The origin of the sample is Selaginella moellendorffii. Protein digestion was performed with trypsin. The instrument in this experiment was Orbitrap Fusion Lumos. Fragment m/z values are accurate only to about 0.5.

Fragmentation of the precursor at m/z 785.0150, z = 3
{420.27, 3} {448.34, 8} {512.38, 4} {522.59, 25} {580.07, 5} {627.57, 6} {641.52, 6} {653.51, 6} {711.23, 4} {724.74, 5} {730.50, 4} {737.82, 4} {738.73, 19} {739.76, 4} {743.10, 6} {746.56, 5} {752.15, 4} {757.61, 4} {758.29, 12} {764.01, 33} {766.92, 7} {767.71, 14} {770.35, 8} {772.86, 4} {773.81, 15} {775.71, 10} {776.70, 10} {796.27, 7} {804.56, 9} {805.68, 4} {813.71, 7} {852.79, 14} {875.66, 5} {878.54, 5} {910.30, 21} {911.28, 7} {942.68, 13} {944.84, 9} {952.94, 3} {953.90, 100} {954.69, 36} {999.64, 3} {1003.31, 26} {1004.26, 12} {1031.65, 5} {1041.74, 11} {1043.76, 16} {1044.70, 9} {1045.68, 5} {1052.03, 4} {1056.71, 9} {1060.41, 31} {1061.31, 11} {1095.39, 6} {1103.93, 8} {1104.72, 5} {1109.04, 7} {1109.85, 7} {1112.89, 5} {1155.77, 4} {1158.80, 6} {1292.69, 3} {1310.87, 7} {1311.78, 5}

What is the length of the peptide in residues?
It contains 21 residues.

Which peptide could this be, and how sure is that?
M(ox)SNVSDLDGLM(ox)DPAAYEEHVK
Probability correct: 99%

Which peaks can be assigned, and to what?
ion	m/z
b(4)	448.34
y(4)	512.38
y(9)^2	522.59
y(10)^2	580.07
y(5)	641.52
y(11)^2	653.51
y(13)^2	738.73
b(15)^2	775.71
y(6)	804.56
y(6) iso1	805.68
y(15)^2	852.79
b(8)	878.54
y(16)^2	910.30
y(17)^2	953.90
y(18)^2	1003.31
y(9)	1043.76
y(9) iso1	1044.70
y(19)^2	1060.41
b(20)^2 or y(20)^2	1103.93